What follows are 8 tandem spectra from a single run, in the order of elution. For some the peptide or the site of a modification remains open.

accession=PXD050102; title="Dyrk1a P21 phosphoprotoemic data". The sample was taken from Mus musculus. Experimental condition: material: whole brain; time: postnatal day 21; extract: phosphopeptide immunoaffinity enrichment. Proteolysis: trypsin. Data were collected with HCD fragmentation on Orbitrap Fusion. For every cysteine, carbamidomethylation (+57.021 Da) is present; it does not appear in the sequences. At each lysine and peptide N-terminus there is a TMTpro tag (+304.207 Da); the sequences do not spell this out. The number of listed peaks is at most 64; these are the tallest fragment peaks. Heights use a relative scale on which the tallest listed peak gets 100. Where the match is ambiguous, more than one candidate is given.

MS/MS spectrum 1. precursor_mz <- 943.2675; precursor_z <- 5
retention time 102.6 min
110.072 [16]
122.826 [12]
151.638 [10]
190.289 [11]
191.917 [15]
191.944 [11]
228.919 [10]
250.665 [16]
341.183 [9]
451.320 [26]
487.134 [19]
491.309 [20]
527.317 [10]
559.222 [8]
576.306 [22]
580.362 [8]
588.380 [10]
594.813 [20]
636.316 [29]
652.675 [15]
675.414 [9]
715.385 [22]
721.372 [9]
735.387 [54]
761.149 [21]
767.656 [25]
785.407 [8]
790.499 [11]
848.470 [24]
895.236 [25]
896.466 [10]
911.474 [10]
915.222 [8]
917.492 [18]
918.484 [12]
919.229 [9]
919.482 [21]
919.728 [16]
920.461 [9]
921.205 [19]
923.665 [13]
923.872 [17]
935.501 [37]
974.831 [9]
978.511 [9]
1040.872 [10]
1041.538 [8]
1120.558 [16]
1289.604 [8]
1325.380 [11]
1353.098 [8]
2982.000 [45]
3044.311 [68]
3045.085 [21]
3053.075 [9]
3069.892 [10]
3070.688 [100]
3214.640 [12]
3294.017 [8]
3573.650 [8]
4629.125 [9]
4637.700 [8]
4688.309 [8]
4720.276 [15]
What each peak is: 451.320 y1 +K, 588.380 y2 +H, 675.414 y3 +S, 1120.558 y7, 715.385 y10 2+ +PVL, 636.316 b3 +DSE, 735.387 b4 +V, 848.470 b5 +L, 935.501 b6 +S, 785.407 y12-H3PO4 2+, 917.492 b6-H2O, 923.665 parent-H3PO4 5+, 110.072 imm(H), 923.872 parent-H3PO4 5+ isotope
Interpretation: DSEVLSPM(ox)ADES(ph)LAVSHKDSLEAS(ph)PVLEDNSSHK
Chance of being right: 30%
Other possibilities: DSEVLSPM(ox)ADESLAVSHKDS(ph)LEAS(ph)PVLEDNSSHK, 25%; DSEVLSPM(ox)ADESLAVS(ph)HKDSLEAS(ph)PVLEDNSSHK, 25%

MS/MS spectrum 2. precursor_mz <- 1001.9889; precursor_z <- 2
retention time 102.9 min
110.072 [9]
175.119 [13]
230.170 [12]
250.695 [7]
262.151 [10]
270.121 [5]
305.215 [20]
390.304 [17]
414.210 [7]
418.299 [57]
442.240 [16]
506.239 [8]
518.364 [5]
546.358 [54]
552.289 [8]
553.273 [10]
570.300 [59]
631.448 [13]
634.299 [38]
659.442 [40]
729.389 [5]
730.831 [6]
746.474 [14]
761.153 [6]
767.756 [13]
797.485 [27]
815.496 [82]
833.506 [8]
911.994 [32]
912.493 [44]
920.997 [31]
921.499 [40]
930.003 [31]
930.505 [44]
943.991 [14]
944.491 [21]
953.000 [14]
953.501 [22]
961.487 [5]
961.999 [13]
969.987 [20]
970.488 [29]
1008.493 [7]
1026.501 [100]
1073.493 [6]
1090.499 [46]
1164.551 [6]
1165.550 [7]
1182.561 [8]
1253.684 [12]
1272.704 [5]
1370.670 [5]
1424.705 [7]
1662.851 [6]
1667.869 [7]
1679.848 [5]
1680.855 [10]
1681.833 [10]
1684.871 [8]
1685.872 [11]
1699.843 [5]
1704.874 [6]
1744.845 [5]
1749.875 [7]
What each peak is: 175.119 y1 +R, 262.151 y2 +S, 506.239 y4 +PM(ox), 634.299 y5 +Q, 1090.499 y9, 418.299 b1 +L, 546.358 b2 +Q, 659.442 b3 +I, 746.474 b4 +S, 442.240 y4-CH4SO, 570.300 y5-CH4SO, 1026.501 y9-CH4SO, 815.496 b5-H3PO4, 390.304 a1, 518.364 a2, 631.448 a3, 953.000 parent-H3PO4 2+, 969.987 parent-CH4SO 2+, 305.215 tag ion, 953.501 parent-H3PO4 2+ isotope, 970.488 parent-CH4SO 2+ isotope
Interpretation: LQISS(ph)PPFDQPM(ox)SR
Chance of being right: 99%
Other possibilities: -

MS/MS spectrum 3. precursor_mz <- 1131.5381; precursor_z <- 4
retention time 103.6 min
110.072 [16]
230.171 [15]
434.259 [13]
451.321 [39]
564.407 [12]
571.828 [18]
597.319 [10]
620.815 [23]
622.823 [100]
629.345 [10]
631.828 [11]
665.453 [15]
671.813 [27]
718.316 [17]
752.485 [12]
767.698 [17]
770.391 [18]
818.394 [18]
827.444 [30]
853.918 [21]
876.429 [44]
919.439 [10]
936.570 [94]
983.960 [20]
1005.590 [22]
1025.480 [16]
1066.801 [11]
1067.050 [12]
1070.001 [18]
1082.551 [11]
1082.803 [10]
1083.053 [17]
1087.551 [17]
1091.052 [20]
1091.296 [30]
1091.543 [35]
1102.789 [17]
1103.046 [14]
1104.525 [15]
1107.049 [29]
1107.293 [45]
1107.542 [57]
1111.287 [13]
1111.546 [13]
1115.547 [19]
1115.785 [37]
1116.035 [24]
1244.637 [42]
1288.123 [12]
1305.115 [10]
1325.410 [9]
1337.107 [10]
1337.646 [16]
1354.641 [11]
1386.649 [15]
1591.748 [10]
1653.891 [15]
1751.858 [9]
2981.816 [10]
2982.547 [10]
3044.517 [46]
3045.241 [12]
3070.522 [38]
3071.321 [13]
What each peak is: 451.321 y1 +K, 564.407 y2 +L, 665.453 y3 +T, 752.485 y4 +S, 936.570 y6 +PS, 620.815 y8 2+ +HS(ph), 770.391 y11 2+ +ALD, 1751.858 y13 +PD, 876.429 y13 2+, 434.259 b1 +E, 671.813 b9 2+, 818.394 b12 2+ +PPV, 853.918 b13 2+ +A, 919.439 b14 2+ +M, 983.960 b15 2+ +E, 1070.001 b17 2+ +TA, 1337.107 b23 2+, 1386.649 b24 2+ +V, 1005.590 y7-H3PO4, 571.828 y8-H3PO4 2+, 1337.646 y9-H2O, 629.345 y9-H3PO4 2+, 1653.891 y13-H3PO4, 827.444 y13-H3PO4 2+, 1244.637 b9-H3PO4, 622.823 b9-H3PO4 2+, 1025.480 b16-H2O 2+, 1288.123 b23-H3PO4 2+, 3070.522 b28-H3PO4, 1107.049 parent-H3PO4 4+, 110.072 imm(H), 1107.293 parent-H3PO4 4+ isotope, 1107.542 parent-H3PO4 4+ 2nd isotope
Interpretation: ELCS(ph)GPARSPPVAMETASTGM(ox)AAVPDALDHS(ph)PSSTLK
Chance of being right: 65%
Other possibilities: ELCSGPARS(ph)PPVAMETASTGM(ox)AAVPDALDHS(ph)PSSTLK, 35%

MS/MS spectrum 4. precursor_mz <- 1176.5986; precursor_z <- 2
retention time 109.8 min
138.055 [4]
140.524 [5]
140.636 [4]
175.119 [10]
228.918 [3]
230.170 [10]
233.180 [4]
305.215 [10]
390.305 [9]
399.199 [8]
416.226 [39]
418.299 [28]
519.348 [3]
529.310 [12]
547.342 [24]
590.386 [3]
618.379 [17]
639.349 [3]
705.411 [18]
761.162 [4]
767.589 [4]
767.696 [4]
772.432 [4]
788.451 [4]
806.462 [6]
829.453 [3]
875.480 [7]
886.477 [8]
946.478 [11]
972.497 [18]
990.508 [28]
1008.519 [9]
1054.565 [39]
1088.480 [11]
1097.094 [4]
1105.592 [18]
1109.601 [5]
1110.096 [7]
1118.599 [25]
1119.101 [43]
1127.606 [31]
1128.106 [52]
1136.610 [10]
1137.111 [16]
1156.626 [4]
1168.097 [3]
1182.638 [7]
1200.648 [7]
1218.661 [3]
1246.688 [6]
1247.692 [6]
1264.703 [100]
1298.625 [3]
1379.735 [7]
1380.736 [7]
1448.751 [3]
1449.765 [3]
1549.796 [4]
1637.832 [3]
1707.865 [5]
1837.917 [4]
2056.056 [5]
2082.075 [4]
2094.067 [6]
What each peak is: 175.119 y1 +R, 416.226 y4 +PGS, 529.310 y5 +L, 772.432 y8 +GSV, 829.453 y9 +G, 886.477 y10 +G, 1054.565 y12 +PA, 1264.703 y14 +PL, 1379.735 y15 +D, 418.299 b1 +L, 547.342 b2 +E, 618.379 b3 +A, 705.411 b4 +S, 806.462 b5 +T, 1088.480 b7 +S(ph)D, 1298.625 b9 +PL, 399.199 y4-NH3, 1246.688 y14-H2O, 1448.751 y16-H3PO4, 1549.796 y17-H3PO4, 1707.865 y19-H3PO4, 788.451 b5-H2O, 875.480 b6-H3PO4, 990.508 b7-H3PO4, 1200.648 b9-H3PO4, 390.305 a1, 519.348 a2, 590.386 a3, 1127.606 parent-H3PO4 2+, 305.215 tag ion, 1128.106 parent-H3PO4 2+ isotope, 1247.692 y14-H2O isotope, 1380.736 y15 isotope, 1449.765 y16-H3PO4 isotope
Interpretation: LEASTS(ph)DPLPAGGGSVLPGSR
Chance of being right: 98%
Other possibilities: -

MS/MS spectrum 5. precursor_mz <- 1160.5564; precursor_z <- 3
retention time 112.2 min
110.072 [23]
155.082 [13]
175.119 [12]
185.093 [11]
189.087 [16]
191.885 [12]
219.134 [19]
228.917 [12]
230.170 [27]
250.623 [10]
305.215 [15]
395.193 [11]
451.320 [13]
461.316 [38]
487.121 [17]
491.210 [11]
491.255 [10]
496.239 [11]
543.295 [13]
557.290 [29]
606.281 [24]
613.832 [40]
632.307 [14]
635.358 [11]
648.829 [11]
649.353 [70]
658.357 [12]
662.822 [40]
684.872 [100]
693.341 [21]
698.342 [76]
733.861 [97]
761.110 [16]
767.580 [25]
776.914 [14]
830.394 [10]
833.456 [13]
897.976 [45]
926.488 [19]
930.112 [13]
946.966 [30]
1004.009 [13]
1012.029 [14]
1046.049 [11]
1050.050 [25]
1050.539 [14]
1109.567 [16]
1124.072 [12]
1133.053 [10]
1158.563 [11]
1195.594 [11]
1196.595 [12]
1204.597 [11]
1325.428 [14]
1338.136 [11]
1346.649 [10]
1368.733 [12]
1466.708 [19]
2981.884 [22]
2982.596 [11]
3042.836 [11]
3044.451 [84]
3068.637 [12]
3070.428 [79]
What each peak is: 219.134 y2 +SL, 461.316 b1 +R, 496.239 b5 2+, 606.281 b7 2+ +GY, 662.822 b8 2+ +L, 698.342 b9 2+ +A, 1466.708 b10 +A, 733.861 b10 2+, 946.966 b14 2+, 1158.563 b19 2+, 557.290 b7-H3PO4 2+, 613.832 b8-H3PO4 2+, 649.353 b9-H3PO4 2+, 1368.733 b10-H3PO4, 684.872 b10-H3PO4 2+, 776.914 b12-H3PO4 2+, 833.456 b13-H3PO4 2+, 897.976 b14-H3PO4 2+, 926.488 b15-H3PO4 2+, 1109.567 b19-H3PO4 2+, 1195.594 b21-H3PO4 2+, 155.082 internal GP, 185.093 internal PS, 189.087 internal TS, 110.072 imm(H), 305.215 tag ion
Interpretation: RPS(ph)HEGYLAAPSLEGPGPDGDGQM(ox)QLVTSL
Chance of being right: 90%
Other possibilities: -

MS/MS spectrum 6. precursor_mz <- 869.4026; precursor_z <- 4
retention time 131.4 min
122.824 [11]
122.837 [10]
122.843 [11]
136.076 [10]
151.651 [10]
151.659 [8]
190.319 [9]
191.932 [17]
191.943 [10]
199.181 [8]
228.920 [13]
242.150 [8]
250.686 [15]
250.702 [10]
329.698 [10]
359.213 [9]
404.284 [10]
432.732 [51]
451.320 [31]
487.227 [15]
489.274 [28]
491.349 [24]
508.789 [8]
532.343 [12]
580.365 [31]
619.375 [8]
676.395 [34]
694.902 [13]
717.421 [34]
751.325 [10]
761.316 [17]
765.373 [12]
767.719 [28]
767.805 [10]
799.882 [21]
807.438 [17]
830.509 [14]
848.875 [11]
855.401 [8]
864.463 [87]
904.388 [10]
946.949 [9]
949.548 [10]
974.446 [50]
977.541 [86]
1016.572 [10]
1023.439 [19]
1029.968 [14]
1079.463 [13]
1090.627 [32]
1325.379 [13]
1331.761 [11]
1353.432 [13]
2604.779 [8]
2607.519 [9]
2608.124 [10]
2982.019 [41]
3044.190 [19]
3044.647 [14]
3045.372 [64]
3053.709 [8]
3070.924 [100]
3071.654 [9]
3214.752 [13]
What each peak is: 451.320 y1 +K, 580.365 y2 +E, 717.421 y3 +H, 359.213 y3 2+, 830.509 y4 +I, 1016.572 y6 +GE, 508.789 y6 2+, 404.284 b1 +V, 532.343 b2 +Q, 619.375 b3 +S, 676.395 b4 +G, 807.438 b5 +M, 864.463 b6 +G, 977.541 b7 +L, 1090.627 b8 +I, 1331.761 b10 +LQ, 765.373 y11-H3PO4 2+, 848.875 y12-H3PO4 2+, 1023.439 y15-H3PO4 2+, 949.548 a7, 136.076 imm(Y)
Interpretation: VQSGMGLILQGYES(ph)GS(ph)EEEGEIHEK
Chance of being right: 95%
Other possibilities: -

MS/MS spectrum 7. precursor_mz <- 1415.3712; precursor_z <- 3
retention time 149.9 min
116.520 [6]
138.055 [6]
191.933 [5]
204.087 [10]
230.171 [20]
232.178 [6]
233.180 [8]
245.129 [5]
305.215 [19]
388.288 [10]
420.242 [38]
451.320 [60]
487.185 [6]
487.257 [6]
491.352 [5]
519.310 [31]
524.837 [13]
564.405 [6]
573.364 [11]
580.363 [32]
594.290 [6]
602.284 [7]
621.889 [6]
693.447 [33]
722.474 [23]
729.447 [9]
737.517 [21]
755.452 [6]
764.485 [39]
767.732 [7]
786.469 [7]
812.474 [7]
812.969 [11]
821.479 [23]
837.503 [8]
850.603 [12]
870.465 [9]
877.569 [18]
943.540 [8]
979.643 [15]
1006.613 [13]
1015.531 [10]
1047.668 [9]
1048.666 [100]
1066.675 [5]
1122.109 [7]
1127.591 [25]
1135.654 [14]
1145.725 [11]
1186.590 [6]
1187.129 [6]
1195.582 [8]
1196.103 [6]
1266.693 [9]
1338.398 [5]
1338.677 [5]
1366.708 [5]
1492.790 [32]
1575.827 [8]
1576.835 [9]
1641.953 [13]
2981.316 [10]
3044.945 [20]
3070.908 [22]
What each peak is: 451.320 y1 +K, 580.363 y2 +E, 693.447 y3 +L, 764.485 y4 +A, 877.569 y5 +L, 1006.613 y6 +E, 1135.654 y7 +E, 1266.693 y8 +M, 1492.790 y10 +PE, 737.517 b1 +K, 850.603 b2 +L, 979.643 b3 +E, 870.465 b10 2+, 1575.827 y11-H3PO4, 1048.666 b4-H3PO4, 524.837 b4-H3PO4 2+, 1145.725 b5-H3PO4, 573.364 b5-H3PO4 2+, 621.889 b6-H3PO4 2+, 1641.953 b10-H3PO4, 821.479 b10-H3PO4 2+, 943.540 b12-H3PO4 2+, 1122.109 b15-H3PO4 2+, 245.129 internal PF, 487.185 internal PEME, 487.257 internal PFLE, 594.290 internal PPPSTN, 602.284 internal PFLED, 305.215 tag ion, 1576.835 y11-H3PO4 isotope
Interpretation: KLES(ph)PPPSTNPFLEDETT(ph)PEMEELALEK
Chance of being right: 95%
Other possibilities: -

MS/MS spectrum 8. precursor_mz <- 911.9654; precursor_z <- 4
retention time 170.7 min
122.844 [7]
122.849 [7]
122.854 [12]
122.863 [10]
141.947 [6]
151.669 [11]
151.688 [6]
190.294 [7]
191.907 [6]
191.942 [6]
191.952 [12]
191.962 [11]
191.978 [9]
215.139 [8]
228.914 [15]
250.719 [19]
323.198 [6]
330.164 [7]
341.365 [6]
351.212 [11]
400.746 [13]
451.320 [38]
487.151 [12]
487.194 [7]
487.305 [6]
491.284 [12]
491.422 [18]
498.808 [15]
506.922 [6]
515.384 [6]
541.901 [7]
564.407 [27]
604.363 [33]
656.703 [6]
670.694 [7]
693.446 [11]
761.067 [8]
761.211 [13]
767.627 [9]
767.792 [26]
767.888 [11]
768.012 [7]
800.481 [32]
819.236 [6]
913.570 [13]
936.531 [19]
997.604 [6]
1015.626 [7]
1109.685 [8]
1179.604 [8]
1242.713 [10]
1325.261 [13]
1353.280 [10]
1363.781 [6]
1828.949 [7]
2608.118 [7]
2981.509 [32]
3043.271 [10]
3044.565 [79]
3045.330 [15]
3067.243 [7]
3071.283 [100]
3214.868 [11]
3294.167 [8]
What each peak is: 451.320 y1 +K, 564.407 y2 +L, 693.446 y3 +E, 936.531 y5 +NE, 491.284 b2 +AD, 604.363 b3 +L, 800.481 b5 +PV, 913.570 b6 +I, 1242.713 b9 +TID, 1109.685 b8-H2O, 330.164 internal TID
Interpretation: ADLPVITIDPAS(ph)PQS(ph)PESVDLVNEELK
Chance of being right: 50%
Other possibilities: ADLPVIT(ph)IDPAS(ph)PQSPESVDLVNEELK, 10%; ADLPVIT(ph)IDPASPQS(ph)PESVDLVNEELK, 10%; ADLPVITIDPAS(ph)PQSPES(ph)VDLVNEELK, 10%